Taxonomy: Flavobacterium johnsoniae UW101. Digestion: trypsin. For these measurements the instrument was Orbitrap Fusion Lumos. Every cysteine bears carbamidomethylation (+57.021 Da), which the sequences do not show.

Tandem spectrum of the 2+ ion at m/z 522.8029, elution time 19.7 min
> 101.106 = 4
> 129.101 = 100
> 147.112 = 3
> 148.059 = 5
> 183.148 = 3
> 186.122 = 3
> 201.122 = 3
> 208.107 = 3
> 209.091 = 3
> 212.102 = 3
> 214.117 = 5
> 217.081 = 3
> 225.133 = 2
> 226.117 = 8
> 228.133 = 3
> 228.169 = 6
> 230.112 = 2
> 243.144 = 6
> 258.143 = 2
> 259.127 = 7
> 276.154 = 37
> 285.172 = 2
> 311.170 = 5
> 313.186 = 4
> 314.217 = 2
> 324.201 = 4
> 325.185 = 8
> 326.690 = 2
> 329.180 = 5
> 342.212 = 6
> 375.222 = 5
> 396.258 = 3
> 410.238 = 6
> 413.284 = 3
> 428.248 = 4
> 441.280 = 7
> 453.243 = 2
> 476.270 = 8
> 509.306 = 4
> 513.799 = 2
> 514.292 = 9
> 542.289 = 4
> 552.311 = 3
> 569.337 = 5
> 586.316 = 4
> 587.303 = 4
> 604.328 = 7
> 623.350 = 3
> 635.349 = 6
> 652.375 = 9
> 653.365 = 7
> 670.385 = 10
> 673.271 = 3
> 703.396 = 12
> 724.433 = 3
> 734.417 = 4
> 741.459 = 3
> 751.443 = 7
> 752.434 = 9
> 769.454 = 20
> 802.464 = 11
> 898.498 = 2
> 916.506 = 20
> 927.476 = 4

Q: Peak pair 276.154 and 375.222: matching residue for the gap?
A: The step is 99.068; valine (V) has residue mass 99.068 and matches it.

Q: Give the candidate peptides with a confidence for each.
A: KNVVQTVKE
Reliability: 99%
Next best: none found

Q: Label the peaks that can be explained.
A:
148.059: y1
276.154: y2
375.222: y3
476.270: y4
604.328: y5
703.396: y6
802.464: y7
916.506: y8
243.144: b2
342.212: b3
441.280: b4
569.337: b5
285.172: b5++
670.385: b6
769.454: b7
258.143: y2-H2O
259.127: y2-NH3
586.316: y5-H2O
587.303: y5-NH3
898.498: y8-H2O
225.133: b2-H2O
226.117: b2-NH3
324.201: b3-H2O
325.185: b3-NH3
552.311: b5-NH3
652.375: b6-H2O
326.690: b6-H2O++
751.443: b7-H2O
101.106: a1
314.217: a3
413.284: a4
741.459: a7
513.799: p-H2O++
514.292: p-NH3++
186.122: int. NV-CO
201.122: int. TV
212.102: int. QT-H2O
214.117: int. NV
228.133: int. VQ
228.169: int. VK
230.112: int. QT
311.170: int. VQT-H2O
313.186: int. NVV
329.180: int. VQT
428.248: int. VVQT

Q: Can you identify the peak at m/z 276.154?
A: The ion y2 gives the peak at m/z 276.154; it corresponds to the last 2 residues (KE), charge 1+.

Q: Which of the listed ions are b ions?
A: b2, b3, b4, b5, b6 and b7.

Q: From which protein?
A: Transporter, hydrophobe/amphiphile efflux-1 (HAE1) family (Fjoh_3227, A5FEW6), residues 1042 to 1050.

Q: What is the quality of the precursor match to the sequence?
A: The error is -6.0 ppm, given a calculated m/z of 522.8060.